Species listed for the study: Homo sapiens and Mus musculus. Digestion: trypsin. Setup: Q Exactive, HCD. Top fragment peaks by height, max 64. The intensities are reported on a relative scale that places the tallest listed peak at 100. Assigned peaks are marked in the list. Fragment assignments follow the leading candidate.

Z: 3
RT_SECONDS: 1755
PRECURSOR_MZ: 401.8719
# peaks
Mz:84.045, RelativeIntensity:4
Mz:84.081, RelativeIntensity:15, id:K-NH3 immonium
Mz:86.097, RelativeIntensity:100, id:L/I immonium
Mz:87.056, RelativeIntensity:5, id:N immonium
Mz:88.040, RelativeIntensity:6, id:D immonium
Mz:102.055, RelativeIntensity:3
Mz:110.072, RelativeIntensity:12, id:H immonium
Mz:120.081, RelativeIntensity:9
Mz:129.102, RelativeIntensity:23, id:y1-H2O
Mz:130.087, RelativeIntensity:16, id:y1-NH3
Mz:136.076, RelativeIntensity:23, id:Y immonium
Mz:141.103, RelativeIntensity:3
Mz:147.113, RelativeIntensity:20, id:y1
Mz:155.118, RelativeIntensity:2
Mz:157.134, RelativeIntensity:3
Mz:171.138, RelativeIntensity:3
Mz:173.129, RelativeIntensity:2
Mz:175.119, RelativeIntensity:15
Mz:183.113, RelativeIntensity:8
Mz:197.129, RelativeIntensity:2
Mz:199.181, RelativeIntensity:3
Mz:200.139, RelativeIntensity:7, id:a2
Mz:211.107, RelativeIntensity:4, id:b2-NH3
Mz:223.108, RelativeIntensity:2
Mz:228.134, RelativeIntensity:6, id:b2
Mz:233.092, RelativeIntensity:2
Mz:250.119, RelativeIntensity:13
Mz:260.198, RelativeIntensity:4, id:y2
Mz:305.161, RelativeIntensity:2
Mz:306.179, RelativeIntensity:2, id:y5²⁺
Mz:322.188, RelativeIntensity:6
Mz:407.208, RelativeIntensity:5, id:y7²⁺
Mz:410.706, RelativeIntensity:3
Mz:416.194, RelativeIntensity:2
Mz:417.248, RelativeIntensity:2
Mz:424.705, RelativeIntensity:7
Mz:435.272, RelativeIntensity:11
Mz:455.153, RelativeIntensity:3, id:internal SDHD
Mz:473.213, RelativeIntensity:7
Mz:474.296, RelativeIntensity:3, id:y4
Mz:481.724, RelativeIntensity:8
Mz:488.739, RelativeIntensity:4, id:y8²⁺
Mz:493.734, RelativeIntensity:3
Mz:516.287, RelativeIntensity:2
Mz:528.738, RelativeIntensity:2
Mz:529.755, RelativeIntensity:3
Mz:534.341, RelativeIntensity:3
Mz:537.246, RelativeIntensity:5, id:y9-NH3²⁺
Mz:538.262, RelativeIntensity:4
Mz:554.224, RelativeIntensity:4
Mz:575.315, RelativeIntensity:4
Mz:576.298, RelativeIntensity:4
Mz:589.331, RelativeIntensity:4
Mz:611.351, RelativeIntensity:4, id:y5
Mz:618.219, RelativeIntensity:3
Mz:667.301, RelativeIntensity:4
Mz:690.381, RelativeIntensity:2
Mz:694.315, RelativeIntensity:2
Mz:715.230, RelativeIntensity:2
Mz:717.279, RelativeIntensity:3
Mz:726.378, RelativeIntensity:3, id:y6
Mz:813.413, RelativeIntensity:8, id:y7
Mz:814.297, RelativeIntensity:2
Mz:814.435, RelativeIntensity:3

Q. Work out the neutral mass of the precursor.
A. Subtract 1.00728 from the m/z and multiply the result by 3: 1202.594 Da.

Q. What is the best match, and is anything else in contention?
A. LNYSDHDVIK 0.99

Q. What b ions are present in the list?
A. b2.

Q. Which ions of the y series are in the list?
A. y1, y2, y4, y5, y6, y7 and y8.

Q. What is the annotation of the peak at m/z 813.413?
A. What appears at m/z 813.413 is y7, namely the last 7 residues (SDHDVIK), charge 1+.